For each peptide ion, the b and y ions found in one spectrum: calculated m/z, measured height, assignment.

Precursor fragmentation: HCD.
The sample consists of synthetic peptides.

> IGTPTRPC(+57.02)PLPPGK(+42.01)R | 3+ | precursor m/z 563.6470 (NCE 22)
[171.11, 0.07] b2+, [272.16, 0.13] b3+, [298.68, 0.32] y5++, [403.75, 0.03] y7++, [442.23, 0.03] b8++
[490.75, 0.07] b9++, [499.30, 0.13] y4+, [532.29, 0.02] y9++, [547.29, 0.31] b10++, [595.82, 0.05] b11++
[596.35, 1.00] y5+, [709.39, 0.80] y12++, [759.91, 0.13] y13++, [788.42, 0.42] y14++, [806.49, 0.01] y7+
[883.45, 0.05] b8+, [980.50, 0.02] b9+, [1093.58, 0.09] b10+

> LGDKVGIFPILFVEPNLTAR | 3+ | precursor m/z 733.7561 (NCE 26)
[175.12, 0.02] y1+, [246.16, 0.02] y2+, [286.14, 0.01] b3+, [336.20, 0.16] y6++, [347.20, 0.06] y3+
[400.72, 0.02] y7++, [414.23, 0.02] b4+, [415.74, 0.03] b8++, [460.29, 0.02] y4+, [464.27, 0.29] b9++
[513.30, 0.03] b5+, [520.81, 0.23] b10++, [523.79, 0.07] y9++, [570.32, 0.07] b6+, [574.33, 0.03] y5+
[577.35, 0.31] b11++, [580.33, 0.05] y10++, [650.89, 0.15] b12++, [671.38, 1.00] y6+, [683.41, 0.15] b7+
[685.40, 0.06] y12++, [700.42, 0.05] b13++, [758.93, 0.02] y13++, [764.94, 0.03] b14++, [800.43, 0.65] y7+
[813.47, 0.01] b15++, [830.48, 0.31] b8+, [893.52, 0.01] y16++, [899.49, 0.49] y8+, [927.53, 0.02] b9+
[1040.61, 0.33] b10+, [1046.56, 0.47] y9+, [1153.70, 0.21] b11+, [1159.65, 0.17] y10+, [1272.73, 0.02] y11+
[1300.77, 0.05] b12+, [1399.83, 0.01] b13+, [1528.88, 0.02] b14+

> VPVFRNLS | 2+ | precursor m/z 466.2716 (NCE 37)
[106.05, 0.03] y1+, [197.13, 0.23] b2+, [416.74, 0.08] y7++, [489.28, 0.11] y4+, [636.35, 1.00] y5+
[713.41, 0.02] b6+, [735.41, 0.96] y6+, [832.47, 0.46] y7+

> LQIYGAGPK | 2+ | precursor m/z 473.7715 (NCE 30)
[147.11, 0.06] y1+, [242.15, 0.49] b2+, [244.17, 0.09] y2+, [296.66, 0.03] y6++, [301.19, 0.15] y3+
[355.23, 0.03] b3+, [372.22, 0.05] y4+, [429.25, 0.23] y5+, [592.31, 0.44] y6+, [705.39, 1.00] y7+
[833.45, 0.12] y8+

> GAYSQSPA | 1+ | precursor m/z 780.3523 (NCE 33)
[129.07, 0.05] b2+, [187.11, 1.00] y2+, [274.14, 0.43] y3+, [292.13, 0.47] b3+, [379.16, 0.63] b4+
[507.22, 0.08] b5+, [594.25, 0.23] b6+

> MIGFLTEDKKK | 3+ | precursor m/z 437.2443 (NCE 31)
[147.11, 0.30] y1+, [245.13, 0.18] b2+, [275.21, 0.16] y2+, [374.71, 0.07] y6++, [403.30, 0.13] y3+
[431.26, 0.37] y7++, [504.79, 0.15] y8++, [518.33, 0.14] y4+, [533.30, 1.00] y9++, [589.84, 0.26] y10++
[647.37, 0.32] y5+, [748.42, 0.90] y6+, [861.50, 0.42] y7+, [1065.59, 0.11] y9+

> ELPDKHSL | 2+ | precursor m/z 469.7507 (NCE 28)
[132.10, 0.02] y1+, [219.13, 0.07] y2+, [243.13, 0.14] b2+, [340.19, 0.04] b3+, [348.69, 1.00] y6++
[356.19, 0.12] y3+, [404.20, 0.07] b7++, [405.23, 0.06] y7++, [484.29, 0.09] y4+, [599.31, 0.07] y5+
[696.37, 0.71] y6+, [807.40, 0.02] b7+

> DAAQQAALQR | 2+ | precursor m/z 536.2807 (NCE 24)
[175.12, 0.14] y1+, [187.07, 0.39] b2+, [258.11, 0.36] b3+, [303.18, 0.23] y2+, [343.70, 0.03] y6++
[386.17, 0.25] b4+, [407.73, 0.28] y7++, [416.26, 0.34] y3+, [443.25, 0.38] y8++, [478.77, 0.02] y9++
[487.30, 0.52] y4+, [514.23, 0.18] b5+, [558.34, 0.81] y5+, [585.26, 0.17] b6+, [656.30, 0.11] b7+
[686.39, 1.00] y6+, [769.38, 0.06] b8+, [814.45, 0.37] y7+, [885.49, 0.13] y8+, [897.44, 0.02] b9+

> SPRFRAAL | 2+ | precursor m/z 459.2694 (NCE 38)
[132.10, 0.68] y1+, [185.09, 0.15] b2+, [203.14, 0.27] y2+, [274.18, 0.02] y3+, [322.68, 0.55] b5++
[341.19, 0.19] b3+, [358.20, 0.15] b6++, [393.72, 0.19] b7++, [415.75, 0.30] y7++, [430.28, 0.17] y4+
[488.26, 0.06] b4+, [577.35, 1.00] y5+, [733.45, 0.03] y6+

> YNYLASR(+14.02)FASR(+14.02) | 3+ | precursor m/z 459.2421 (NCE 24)
[189.13, 0.01] y1+, [278.11, 0.21] b2+, [347.20, 0.01] y3+, [376.21, 0.08] y6++, [411.73, 0.53] y7++
[441.18, 0.04] b3+, [468.27, 0.38] y8++, [494.27, 0.02] y4+, [549.81, 1.00] y9++, [606.83, 0.53] y10++

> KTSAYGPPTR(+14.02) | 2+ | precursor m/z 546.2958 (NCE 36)
[189.13, 0.12] y1+, [230.15, 0.09] b2+, [317.18, 0.01] b3+, [353.18, 0.03] b7++, [387.24, 0.04] y3+
[388.22, 0.04] b4+, [484.29, 0.30] y4+, [541.31, 0.60] y5+, [551.28, 0.03] b5+, [608.30, 0.01] b6+
[704.37, 0.48] y6+, [775.41, 0.28] y7+, [862.44, 1.00] y8+, [963.49, 0.80] y9+

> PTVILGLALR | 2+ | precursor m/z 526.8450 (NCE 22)
[175.12, 0.05] y1+, [199.11, 0.29] b2+, [288.20, 0.05] y2+, [298.18, 0.31] b3+, [359.24, 0.08] y3+
[411.26, 0.41] b4+, [427.79, 0.03] y8++, [472.32, 0.08] y4+, [524.34, 0.42] b5+, [529.35, 1.00] y5+
[581.37, 0.05] b6+, [642.43, 0.64] y6+, [694.45, 0.04] b7+, [755.51, 0.52] y7+, [765.49, 0.05] b8+
[854.58, 0.55] y8+, [955.63, 0.18] y9+

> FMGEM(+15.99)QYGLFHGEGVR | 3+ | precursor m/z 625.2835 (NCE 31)
[175.12, 0.15] y1+, [279.12, 0.20] b2+, [327.67, 0.15] y6++, [331.21, 0.13] y3+, [336.14, 0.10] b3+
[401.20, 0.06] y7++, [457.75, 0.03] y8++, [460.25, 0.05] y4+, [486.26, 0.23] y9++, [517.27, 0.49] y5+
[567.79, 0.26] y10++, [631.82, 0.11] y11++, [654.33, 0.43] y6+, [705.34, 0.31] y12++, [769.86, 0.09] y13++
[798.37, 1.00] y14++, [801.40, 0.36] y7+, [863.89, 0.13] y15++, [914.48, 0.08] y8+, [971.51, 0.54] y9+
[1134.57, 0.20] y10+, [1262.63, 0.08] y11+

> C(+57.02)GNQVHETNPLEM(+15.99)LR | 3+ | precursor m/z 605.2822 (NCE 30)
[175.12, 0.14] y1+, [218.06, 0.22] b2+, [332.10, 0.13] b3+, [348.65, 0.11] b6++, [387.71, 0.82] y6++
[413.17, 0.17] b7++, [435.24, 0.16] y3+, [460.16, 0.07] b4+, [463.69, 0.14] b8++, [520.71, 0.32] b9++
[559.23, 0.05] b5+, [564.28, 0.86] y4+, [569.24, 0.12] b10++, [628.31, 0.14] y10++, [677.37, 0.29] y5+
[677.84, 0.06] y11++, [696.29, 0.05] b6+, [774.42, 1.00] y6+, [798.89, 0.27] y13++, [825.33, 0.06] b7+
[827.40, 0.21] y14++, [888.46, 0.16] y7+, [989.51, 0.12] y8+, [1118.55, 0.07] y9+